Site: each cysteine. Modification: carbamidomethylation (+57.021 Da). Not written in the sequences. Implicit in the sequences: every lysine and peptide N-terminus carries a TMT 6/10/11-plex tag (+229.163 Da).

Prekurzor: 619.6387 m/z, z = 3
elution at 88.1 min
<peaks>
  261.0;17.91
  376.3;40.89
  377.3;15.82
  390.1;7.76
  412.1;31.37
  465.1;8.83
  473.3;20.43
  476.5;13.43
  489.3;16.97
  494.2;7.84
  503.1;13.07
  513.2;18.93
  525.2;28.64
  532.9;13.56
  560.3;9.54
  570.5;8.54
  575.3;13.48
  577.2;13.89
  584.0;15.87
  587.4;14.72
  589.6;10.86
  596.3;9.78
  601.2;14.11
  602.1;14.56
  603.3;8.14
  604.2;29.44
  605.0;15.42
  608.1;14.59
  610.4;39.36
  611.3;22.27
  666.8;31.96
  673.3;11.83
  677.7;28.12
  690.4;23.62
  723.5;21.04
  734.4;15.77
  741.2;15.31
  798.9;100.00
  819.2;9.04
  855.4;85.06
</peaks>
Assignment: DMTLEGDDLILEIE plus a sodium ion in place of a proton (+21.982 Da), site not determined (confidence 40%)
Neutral mass: 1855.894 Da
Interpreted peaks:
<peaks>
  261.0;17.91 <y2>
  376.3;40.89 <?>
  377.3;15.82 <?>
  390.1;7.76 <?>
  412.1;31.37 <y3>
  465.1;8.83 <?>
  473.3;20.43 <?>
  476.5;13.43 <?>
  489.3;16.97 <?>
  494.2;7.84 <?>
  503.1;13.07 <?>
  513.2;18.93 <?>
  525.2;28.64 <y4>
  532.9;13.56 <?>
  560.3;9.54 <?>
  570.5;8.54 <?>
  575.3;13.48 <?>
  577.2;13.89 <b3>
  584.0;15.87 <?>
  587.4;14.72 <?>
  589.6;10.86 <?>
  596.3;9.78 <?>
  601.2;14.11 <?>
  602.1;14.56 <?>
  603.3;8.14 <?>
  604.2;29.44 <?>
  605.0;15.42 <?>
  608.1;14.59 <?>
  610.4;39.36 <b9^2+>
  611.3;22.27 <?>
  666.8;31.96 <b10^2+>
  673.3;11.83 <?>
  677.7;28.12 <?>
  690.4;23.62 <b4>
  723.5;21.04 <b11^2+>
  734.4;15.77 <?>
  741.2;15.31 <?>
  798.9;100.00 <b12^2+>
  819.2;9.04 <b5>
  855.4;85.06 <b13^2+>
</peaks>

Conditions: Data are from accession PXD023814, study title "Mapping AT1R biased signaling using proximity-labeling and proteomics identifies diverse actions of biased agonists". Sample organism: Homo sapiens. Conditions of this sample: material: cells (streptavidin-enriched proximity-labeled proteins); genotype: doxycycline-inducible AT1R-APEX overexpression; extract: biotin-streptavidin enrichment; method: TMT multiplexed labeling, Orbitrap. Proteolysis was carried out with trypsin. Precursor fragmentation: CID. Expect fragment mass errors of up to 0.5 m/z.